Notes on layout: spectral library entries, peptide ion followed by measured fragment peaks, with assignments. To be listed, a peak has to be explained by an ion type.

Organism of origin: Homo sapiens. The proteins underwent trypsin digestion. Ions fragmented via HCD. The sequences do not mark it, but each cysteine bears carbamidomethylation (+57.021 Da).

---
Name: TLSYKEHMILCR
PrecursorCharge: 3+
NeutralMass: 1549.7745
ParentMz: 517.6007
Mz: [104.053,110.072,133.043,136.076,175.119,187.144,201.124,215.139,335.149,415.214,448.234,508.239,543.781,561.318,625.311,660.318,668.828,692.352,725.370,725.873,829.416,958.461,1086.555]
RelativeIntensity: [4,11,6,15,7,100,4,17,4,3,13,6,13,17,9,4,56,16,4,5,17,16,4]
ann: ["imm M","imm H","imm C(cam)","imm Y","y1","a2","internal-LS","b2","y2","y6++","y3","internal-SYKE","y8++","y4","y9++","y10-NH3++","y10++","y5","y11++","y11++ isotope","y6","y7","y8"]
Estimated probability: 99%

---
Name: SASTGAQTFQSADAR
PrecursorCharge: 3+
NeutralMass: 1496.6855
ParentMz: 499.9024
Mz: [120.081,131.082,159.076,175.119,229.129,246.156,276.135,361.184,432.220,519.253,629.298,630.286,647.311,794.382]
RelativeIntensity: [100,27,19,7,2,80,9,9,15,75,21,27,66,3]
ann: ["imm F","a2","b2","y1","y2-NH3","y2","internal-FQ","y3","y4","y5","y6-H2O","y6-NH3","y6","y7"]
Estimated probability: 99%